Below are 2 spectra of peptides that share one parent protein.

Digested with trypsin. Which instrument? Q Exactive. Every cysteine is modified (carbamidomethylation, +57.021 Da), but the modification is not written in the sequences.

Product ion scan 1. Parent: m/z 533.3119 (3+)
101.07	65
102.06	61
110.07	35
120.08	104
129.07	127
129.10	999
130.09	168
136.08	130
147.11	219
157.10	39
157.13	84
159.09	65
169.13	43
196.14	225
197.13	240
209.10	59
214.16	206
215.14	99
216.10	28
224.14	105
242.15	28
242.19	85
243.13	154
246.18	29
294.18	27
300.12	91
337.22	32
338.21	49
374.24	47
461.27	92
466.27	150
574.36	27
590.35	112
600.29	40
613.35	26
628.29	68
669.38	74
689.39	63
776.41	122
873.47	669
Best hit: QILELKPSDLSGAVK
P(correct): 99%
Peaks accounted for: a1 at 101.07, imm E at 102.06, internal GA at 129.07, y1-18 at 129.10, y1-17 at 130.09, y1 at 147.11, a2 at 214.16, internal LE-28 at 215.14, internal SGA at 216.10, b2-18 at 224.14, b2 at 242.15, internal LK at 242.19, internal LE at 243.13, y2 at 246.18, internal PSD at 300.12, b3-18 at 337.22, b3-17 at 338.21, y4 at 374.24, y5 at 461.27, b4-18 at 466.27, y6 at 574.36, y12-18^2+ at 613.35, y7 at 689.39, y9 at 873.47

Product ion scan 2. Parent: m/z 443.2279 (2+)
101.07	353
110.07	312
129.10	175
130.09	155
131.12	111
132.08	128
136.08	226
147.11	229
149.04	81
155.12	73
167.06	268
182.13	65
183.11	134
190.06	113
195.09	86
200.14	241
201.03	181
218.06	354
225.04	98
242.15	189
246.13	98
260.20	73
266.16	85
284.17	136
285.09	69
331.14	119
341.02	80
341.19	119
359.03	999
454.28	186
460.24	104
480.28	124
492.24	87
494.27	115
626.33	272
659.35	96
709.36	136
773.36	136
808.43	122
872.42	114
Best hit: NQYGYLK
P(correct): 95%
Peaks accounted for: imm Q at 101.07, y1-18 at 129.10, y1-17 at 130.09, imm Y at 136.08, y1 at 147.11, y2 at 260.20, y4 at 480.28, y5-17 at 626.33
Probable second peptide in the scan: GCIQVM(ox)GDLGHK [z=3] - b2 at 218.06, y2 at 284.17, b3 at 331.14, y3 at 341.19, y4 at 454.28, y7 at 773.36

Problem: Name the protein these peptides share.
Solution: Lipoprotein (TPE_2011, S5ZVZ0, Treponema pedis).

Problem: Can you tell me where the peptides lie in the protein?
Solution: NQYGYLK (60-66), QILELKPSDLSGAVK (291-305).

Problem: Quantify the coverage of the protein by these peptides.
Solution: 4% (22 of 511 residues).